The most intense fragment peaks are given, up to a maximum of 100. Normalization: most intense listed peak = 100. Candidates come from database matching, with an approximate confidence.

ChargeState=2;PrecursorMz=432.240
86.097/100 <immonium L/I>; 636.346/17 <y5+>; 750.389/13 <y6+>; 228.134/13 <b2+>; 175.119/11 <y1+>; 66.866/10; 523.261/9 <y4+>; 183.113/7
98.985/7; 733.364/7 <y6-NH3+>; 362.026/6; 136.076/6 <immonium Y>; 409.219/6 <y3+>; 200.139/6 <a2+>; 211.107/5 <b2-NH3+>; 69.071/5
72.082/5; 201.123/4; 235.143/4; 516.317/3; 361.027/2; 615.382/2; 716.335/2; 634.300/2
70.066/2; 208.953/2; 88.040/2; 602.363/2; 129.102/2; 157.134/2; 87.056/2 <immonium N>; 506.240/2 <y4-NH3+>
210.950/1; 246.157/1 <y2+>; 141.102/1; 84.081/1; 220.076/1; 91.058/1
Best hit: INLNYAR [firm, 99%]
Modified residues: none | Chemical formula: C38H62N12O11 | Calculated monoisotopic mass: 862.4661 Da | Backbone bonds with an ion: 6 of 6 | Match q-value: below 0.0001 | From protein: Periplasmic multidrug efflux lipoprotein (CCNA_00851, A0A0H3C5Q7) | Measured neutral mass: 862.465 Da

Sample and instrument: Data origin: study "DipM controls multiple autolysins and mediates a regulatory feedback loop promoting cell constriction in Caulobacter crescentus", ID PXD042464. organism=Caulobacter vibrioides. Conditions of this sample: strain: NA1000 derivative; material: cells; extract: anti-FLAG co-immunoprecipitation after formaldehyde crosslinking. The proteins underwent trypsin digestion. These are HCD spectra acquired on Q Exactive Plus.